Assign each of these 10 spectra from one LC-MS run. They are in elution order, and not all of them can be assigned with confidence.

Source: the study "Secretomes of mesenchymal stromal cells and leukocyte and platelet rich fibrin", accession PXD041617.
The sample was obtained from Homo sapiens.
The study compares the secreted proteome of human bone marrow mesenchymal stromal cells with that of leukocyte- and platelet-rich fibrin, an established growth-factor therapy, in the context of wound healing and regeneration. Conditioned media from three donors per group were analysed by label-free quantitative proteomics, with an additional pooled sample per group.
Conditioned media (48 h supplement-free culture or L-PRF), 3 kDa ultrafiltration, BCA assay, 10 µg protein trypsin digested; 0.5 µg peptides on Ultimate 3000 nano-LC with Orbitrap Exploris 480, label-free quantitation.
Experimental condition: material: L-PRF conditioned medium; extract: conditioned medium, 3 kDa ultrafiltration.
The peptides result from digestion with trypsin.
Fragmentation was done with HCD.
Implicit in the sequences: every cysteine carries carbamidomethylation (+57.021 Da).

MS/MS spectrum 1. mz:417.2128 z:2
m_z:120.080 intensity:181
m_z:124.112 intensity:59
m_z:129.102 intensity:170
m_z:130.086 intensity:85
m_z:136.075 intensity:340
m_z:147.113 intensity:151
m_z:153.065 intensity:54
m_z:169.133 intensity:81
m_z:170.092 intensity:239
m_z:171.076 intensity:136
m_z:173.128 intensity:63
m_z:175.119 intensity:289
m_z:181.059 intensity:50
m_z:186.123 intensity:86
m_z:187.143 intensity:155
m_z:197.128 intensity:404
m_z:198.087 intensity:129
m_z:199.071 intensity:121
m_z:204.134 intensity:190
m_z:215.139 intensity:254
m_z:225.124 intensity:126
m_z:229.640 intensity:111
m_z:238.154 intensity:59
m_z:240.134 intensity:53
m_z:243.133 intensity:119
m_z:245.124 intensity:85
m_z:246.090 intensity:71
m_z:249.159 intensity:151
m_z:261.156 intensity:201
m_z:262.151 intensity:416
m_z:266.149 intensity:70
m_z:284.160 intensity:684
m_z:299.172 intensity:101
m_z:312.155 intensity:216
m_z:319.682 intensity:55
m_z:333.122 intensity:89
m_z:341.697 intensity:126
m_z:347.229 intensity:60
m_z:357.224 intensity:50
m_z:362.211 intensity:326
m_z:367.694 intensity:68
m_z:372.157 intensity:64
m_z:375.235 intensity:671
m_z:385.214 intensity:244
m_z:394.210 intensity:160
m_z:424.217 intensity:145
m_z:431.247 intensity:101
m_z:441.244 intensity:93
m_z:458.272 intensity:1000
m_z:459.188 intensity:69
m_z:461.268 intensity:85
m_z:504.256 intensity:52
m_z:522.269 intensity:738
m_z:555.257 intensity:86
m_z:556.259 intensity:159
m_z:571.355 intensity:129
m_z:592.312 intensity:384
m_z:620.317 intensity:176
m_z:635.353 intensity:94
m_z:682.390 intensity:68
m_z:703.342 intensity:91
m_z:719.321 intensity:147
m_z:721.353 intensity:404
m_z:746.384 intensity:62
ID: DT(-h2o)LM(ox)ISR
Match confidence: 50%
Competing matches: D(-h2o)TLM(ox)ISR (confidence 35%)
These differ only in where the modification sits.
Matched peaks for the leading candidate:
| m/z | ion |
|---|---|
| 175.119 | y1 +R |
| 262.151 | y2 +S |
| 375.235 | y3 +I |
| 522.269 | y4 +M(ox) |
| 635.353 | y5 +L |
| 199.071 | b2 +DT(-h2o) |
| 312.155 | b3 +L |
| 459.188 | b4 +M(ox) |
| 245.124 | y2-NH3 |
| 357.224 | y3-H2O |
| 458.272 | y4-CH4SO |
| 504.256 | y4-H2O |
| 571.355 | y5-CH4SO |
| 181.059 | b2-H2O |
| 171.076 | a2 |
| 284.160 | a3 |
| 385.214 | precursor-CH4SO++ |

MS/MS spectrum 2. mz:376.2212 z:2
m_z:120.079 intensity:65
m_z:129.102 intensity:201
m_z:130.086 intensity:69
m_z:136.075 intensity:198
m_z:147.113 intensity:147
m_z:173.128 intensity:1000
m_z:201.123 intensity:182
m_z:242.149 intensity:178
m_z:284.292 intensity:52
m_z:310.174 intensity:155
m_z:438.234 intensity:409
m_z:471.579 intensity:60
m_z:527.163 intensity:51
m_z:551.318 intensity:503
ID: SLIGAYK
Match confidence: 95%
Matched peaks:
| m/z | ion |
|---|---|
| 147.113 | y1 +K |
| 310.174 | y2 +Y |
| 438.234 | y4 +GA |
| 551.318 | y5 +I |
| 201.123 | b2 +SL |
| 129.102 | y1-H2O |
| 130.086 | y1-NH3 |
| 173.128 | a2 |
| 242.149 | internal IGA |
| 136.075 | imm(Y) |

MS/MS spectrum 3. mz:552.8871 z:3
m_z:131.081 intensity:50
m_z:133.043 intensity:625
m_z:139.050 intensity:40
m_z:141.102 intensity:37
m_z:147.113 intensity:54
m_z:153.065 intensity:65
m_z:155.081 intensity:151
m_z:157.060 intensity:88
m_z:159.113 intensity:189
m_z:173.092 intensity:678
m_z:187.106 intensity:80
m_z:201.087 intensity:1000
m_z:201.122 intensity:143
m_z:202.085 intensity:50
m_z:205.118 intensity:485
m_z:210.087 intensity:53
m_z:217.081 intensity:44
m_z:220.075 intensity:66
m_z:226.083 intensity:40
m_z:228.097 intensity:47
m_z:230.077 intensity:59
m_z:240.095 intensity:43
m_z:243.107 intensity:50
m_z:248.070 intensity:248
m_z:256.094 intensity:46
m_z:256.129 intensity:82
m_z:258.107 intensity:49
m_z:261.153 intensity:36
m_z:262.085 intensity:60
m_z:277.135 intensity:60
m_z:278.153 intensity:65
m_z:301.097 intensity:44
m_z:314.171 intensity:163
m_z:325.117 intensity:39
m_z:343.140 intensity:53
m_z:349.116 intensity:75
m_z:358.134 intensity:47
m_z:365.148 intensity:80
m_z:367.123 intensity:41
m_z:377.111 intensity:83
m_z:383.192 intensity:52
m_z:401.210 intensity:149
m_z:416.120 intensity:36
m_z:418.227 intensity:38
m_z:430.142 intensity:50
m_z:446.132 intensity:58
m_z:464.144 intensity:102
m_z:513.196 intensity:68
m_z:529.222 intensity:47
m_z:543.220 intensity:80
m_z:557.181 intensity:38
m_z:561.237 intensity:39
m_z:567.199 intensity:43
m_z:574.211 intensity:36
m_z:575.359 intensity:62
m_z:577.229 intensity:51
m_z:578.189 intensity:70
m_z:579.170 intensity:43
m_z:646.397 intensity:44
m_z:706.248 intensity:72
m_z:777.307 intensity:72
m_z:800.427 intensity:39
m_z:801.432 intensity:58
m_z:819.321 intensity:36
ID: AEISCTDNQDGTCSV
Match confidence: 99%
Matched peaks:
| m/z | ion |
|---|---|
| 205.118 | y2 +SV |
| 365.148 | y3 +C |
| 201.087 | b2 +AE |
| 314.171 | b3 +I |
| 561.237 | b5 +SC |
| 777.307 | b7 +TD |
| 187.106 | y2-H2O |
| 383.192 | b4-H2O |
| 543.220 | b5-H2O |
| 173.092 | a2 |
| 201.122 | internal IS |
| 217.081 | internal TD |
| 220.075 | internal SC-CO |
| 230.077 | internal DN |
| 243.107 | internal NQ |
| 248.070 | internal SC |
| 262.085 | internal CT |
| 349.116 | internal SCT |
| 358.134 | internal DNQ |
| 377.111 | internal CTD |
| 464.144 | internal SCTD |
| 133.043 | imm(C(cam)) |

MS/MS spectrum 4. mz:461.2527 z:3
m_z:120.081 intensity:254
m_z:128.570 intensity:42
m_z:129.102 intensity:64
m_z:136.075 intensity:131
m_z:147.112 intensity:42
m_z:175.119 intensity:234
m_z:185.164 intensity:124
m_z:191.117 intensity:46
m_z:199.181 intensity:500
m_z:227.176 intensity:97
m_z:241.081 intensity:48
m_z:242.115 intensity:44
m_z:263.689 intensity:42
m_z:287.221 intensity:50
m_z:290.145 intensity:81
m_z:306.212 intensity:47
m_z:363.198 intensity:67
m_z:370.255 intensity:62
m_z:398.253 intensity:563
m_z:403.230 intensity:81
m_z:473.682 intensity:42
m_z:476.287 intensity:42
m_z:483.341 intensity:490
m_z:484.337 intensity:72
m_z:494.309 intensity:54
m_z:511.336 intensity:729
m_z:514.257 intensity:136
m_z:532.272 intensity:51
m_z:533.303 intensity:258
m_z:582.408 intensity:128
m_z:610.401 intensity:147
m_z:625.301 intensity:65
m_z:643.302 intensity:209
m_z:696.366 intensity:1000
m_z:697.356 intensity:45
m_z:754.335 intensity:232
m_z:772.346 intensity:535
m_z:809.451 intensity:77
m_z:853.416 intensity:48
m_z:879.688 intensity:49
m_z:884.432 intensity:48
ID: RIQLVEE(-h2o)ELDR
Match confidence: 65%
Competing matches: RIQLVEEE(-h2o)LDR (confidence 20%)
These differ only in where the modification sits.
Matched peaks for the leading candidate:
| m/z | ion |
|---|---|
| 175.119 | y1 +R |
| 290.145 | y2 +D |
| 403.230 | y3 +L |
| 532.272 | y4 +E |
| 643.302 | y5 +E(-h2o) |
| 772.346 | y6 +E |
| 398.253 | b3 +RIQ |
| 511.336 | b4 +L |
| 610.401 | b5 +V |
| 514.257 | y4-H2O |
| 625.301 | y5-H2O |
| 754.335 | y6-H2O |
| 853.416 | y7-H2O |
| 191.117 | b3-NH3++ |
| 494.309 | b4-NH3 |
| 370.255 | a3 |
| 483.341 | a4 |
| 582.408 | a5 |
| 241.081 | internal EE(-h2o) |

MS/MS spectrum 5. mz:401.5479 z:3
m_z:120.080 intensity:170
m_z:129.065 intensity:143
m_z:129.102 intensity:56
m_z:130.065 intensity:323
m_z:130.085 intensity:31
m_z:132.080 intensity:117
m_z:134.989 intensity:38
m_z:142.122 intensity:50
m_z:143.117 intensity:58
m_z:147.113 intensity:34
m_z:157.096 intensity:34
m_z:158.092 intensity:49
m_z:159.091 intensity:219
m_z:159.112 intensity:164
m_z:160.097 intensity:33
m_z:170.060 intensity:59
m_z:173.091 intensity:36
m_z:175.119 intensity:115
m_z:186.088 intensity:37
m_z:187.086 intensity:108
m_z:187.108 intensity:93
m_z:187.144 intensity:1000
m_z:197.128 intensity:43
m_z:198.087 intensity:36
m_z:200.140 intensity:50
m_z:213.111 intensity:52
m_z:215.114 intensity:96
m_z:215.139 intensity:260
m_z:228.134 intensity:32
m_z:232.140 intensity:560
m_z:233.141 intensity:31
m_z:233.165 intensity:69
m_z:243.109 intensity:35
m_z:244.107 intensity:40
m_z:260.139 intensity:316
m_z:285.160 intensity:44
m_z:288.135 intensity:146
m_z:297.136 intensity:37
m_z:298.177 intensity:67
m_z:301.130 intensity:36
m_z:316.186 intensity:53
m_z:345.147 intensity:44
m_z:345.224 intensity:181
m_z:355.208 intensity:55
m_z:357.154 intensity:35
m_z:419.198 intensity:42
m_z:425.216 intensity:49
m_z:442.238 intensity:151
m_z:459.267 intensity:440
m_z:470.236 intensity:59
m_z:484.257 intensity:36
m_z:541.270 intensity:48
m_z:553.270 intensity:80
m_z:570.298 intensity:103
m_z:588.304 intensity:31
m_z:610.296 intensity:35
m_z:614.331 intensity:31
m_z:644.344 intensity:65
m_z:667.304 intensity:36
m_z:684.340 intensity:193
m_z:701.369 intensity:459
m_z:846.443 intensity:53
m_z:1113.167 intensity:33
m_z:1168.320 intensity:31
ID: TITWGGQNIGR
Match confidence: 99%
Matched peaks:
| m/z | ion |
|---|---|
| 175.119 | y1 +R |
| 232.140 | y2 +G |
| 345.224 | y3 +I |
| 459.267 | y4 +N |
| 644.344 | y6 +GQ |
| 701.369 | y7 +G |
| 215.139 | b2 +TI |
| 316.186 | b3 +T |
| 158.092 | y1-NH3 |
| 215.114 | y2-NH3 |
| 442.238 | y4-NH3 |
| 570.298 | y5-NH3 |
| 684.340 | y7-NH3 |
| 197.128 | b2-H2O |
| 298.177 | b3-H2O |
| 484.257 | b4-H2O |
| 187.144 | a2 |
| 186.088 | internal GQ |
| 200.140 | internal NI-CO |
| 228.134 | internal NI |
| 243.109 | internal QN |
| 244.107 | internal WG |
| 260.139 | internal TW-CO |
| 288.135 | internal TW |
| 301.130 | internal WGG |
| 357.154 | internal GGQN |
| 159.091 | imm(W) |
| 160.097 | imm(W) isotope |

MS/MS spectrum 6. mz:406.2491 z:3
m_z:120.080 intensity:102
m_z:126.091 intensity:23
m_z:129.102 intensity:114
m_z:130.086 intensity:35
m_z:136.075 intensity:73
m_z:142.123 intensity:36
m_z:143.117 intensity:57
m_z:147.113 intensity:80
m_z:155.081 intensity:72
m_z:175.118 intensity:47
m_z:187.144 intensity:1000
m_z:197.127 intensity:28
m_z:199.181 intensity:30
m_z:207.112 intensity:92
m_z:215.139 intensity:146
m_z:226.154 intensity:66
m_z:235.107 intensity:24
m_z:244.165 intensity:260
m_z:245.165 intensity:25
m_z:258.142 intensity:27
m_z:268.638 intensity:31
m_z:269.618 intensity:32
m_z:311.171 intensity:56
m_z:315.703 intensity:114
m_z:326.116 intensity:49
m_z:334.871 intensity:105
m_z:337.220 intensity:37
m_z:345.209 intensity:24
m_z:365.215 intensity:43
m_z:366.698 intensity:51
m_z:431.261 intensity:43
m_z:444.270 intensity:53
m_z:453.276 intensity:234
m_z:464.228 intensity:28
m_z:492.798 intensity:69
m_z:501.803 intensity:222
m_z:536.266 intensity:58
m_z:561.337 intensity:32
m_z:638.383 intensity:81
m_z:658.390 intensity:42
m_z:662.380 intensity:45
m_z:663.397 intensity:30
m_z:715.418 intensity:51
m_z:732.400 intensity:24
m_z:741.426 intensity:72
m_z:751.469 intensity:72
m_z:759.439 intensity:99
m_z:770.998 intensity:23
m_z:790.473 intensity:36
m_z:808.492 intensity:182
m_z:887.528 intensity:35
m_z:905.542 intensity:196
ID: TLPPGLLT(-h2o)PTPK
Match confidence: 70%
Competing matches: TLPPGLLTPT(-h2o)PK (confidence 15%)
These differ only in where the modification sits.
Matched peaks for the leading candidate:
| m/z | ion |
|---|---|
| 147.113 | y1 +K |
| 244.165 | y2 +P |
| 345.209 | y3 +T |
| 638.383 | y6 +LT(-h2o)P |
| 751.469 | y7 +L |
| 808.492 | y8 +G |
| 905.542 | y9 +P |
| 453.276 | y9++ |
| 501.803 | y10++ +P |
| 334.871 | y10+++ |
| 215.139 | b2 +TL |
| 129.102 | y1-H2O |
| 130.086 | y1-NH3 |
| 226.154 | y2-H2O |
| 887.528 | y9-H2O |
| 444.270 | y9-H2O++ |
| 492.798 | y10-H2O++ |
| 197.127 | b2-H2O |
| 561.337 | b6-H2O |
| 187.144 | a2 |
| 155.081 | internal PG |
| 365.215 | internal LPPG |

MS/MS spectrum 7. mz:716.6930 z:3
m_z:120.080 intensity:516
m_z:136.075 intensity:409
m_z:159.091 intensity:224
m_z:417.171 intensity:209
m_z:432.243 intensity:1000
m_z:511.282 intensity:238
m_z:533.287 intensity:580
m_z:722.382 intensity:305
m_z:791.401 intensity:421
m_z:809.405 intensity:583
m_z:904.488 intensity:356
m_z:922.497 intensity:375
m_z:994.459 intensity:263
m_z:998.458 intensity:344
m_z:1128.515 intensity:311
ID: VHVSGLESLVESCFATPTSK
Match confidence: 90%
Matched peaks:
| m/z | ion |
|---|---|
| 432.243 | y4 |
| 533.287 | y5 +T |
| 998.458 | y9 |
| 722.382 | b7 |
| 809.405 | b8 +S |
| 922.497 | b9 +L |
| 511.282 | b10++ +V |
| 159.091 | y3-H2O++ |
| 791.401 | b8-H2O |
| 904.488 | b9-H2O |
| 120.080 | imm(F) |

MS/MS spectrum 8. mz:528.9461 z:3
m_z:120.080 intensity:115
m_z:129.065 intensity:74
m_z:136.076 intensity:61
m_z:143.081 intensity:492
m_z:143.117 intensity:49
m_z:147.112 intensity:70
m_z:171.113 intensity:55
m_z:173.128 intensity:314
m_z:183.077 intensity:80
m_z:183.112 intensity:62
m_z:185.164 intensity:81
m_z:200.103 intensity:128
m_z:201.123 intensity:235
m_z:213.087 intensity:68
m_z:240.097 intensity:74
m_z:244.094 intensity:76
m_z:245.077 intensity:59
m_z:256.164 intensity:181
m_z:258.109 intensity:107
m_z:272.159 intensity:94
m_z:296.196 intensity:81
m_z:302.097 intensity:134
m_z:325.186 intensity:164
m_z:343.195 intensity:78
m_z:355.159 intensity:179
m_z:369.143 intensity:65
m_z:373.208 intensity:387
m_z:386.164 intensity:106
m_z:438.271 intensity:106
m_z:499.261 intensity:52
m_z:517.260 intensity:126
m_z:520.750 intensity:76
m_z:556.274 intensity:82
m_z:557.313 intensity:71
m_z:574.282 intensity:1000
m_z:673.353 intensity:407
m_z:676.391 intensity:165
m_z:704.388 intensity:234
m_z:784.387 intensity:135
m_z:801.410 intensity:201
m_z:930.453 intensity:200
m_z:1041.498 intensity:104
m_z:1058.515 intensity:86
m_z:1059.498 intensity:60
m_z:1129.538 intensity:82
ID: (carb)-VLSLAQEQVGGSPEK
Match confidence: 85%
Matched peaks:
| m/z | ion |
|---|---|
| 147.112 | y1 +K |
| 373.208 | y3 +PE |
| 517.260 | y5 +GS |
| 574.282 | y6 +G |
| 673.353 | y7 +V |
| 801.410 | y8 +Q |
| 930.453 | y9 +E |
| 1058.515 | y10 +Q |
| 1129.538 | y11 +A |
| 143.081 | b1 +(carb)-V |
| 256.164 | b2 +L |
| 343.195 | b3 +S |
| 556.274 | y6-H2O |
| 784.387 | y8-NH3 |
| 1041.498 | y10-NH3 |
| 520.750 | y10-H2O++ |
| 325.186 | b3-H2O |
| 438.271 | b4-H2O |
| 173.128 | internal LS-CO |
| 183.112 | internal LS-H2O |
| 200.103 | internal AQ |
| 201.123 | internal LS |
| 240.097 | internal QE-H2O |
| 258.109 | internal QE |
| 272.159 | internal SLA |
| 386.164 | internal QEQ |

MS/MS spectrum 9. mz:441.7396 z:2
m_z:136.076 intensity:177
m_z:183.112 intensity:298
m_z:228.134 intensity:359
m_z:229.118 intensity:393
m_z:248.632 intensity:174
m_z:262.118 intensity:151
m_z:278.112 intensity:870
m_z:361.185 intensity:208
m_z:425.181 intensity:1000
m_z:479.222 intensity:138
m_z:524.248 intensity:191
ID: YNFVLQV
Match confidence: 90%
Matched peaks:
| m/z | ion |
|---|---|
| 278.112 | b2 +YN |
| 425.181 | b3 +F |
| 524.248 | b4 +V |
| 228.134 | y2-H2O |
| 229.118 | y2-NH3 |
| 262.118 | internal NF |
| 361.185 | internal NFV |
| 136.076 | imm(Y) |

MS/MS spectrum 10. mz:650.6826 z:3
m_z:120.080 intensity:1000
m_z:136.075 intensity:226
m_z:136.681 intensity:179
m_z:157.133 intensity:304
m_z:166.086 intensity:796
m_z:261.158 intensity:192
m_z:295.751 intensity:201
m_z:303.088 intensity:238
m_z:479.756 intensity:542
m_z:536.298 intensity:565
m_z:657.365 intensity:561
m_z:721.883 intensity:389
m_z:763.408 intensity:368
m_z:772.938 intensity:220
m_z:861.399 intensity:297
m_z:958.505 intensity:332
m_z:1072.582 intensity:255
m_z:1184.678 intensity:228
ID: AISLEHAVHIIEETQLF
Match confidence: 90%
Matched peaks:
| m/z | ion |
|---|---|
| 166.086 | y1 +F |
| 958.505 | b9 |
| 479.756 | b9++ |
| 536.298 | b10++ +I |
| 1184.678 | b11 +I |
| 657.365 | b12++ +E |
| 721.883 | b13++ +E |
| 261.158 | y2-H2O |
| 763.408 | b14-H2O++ |
| 157.133 | a2 |
| 120.080 | imm(F) |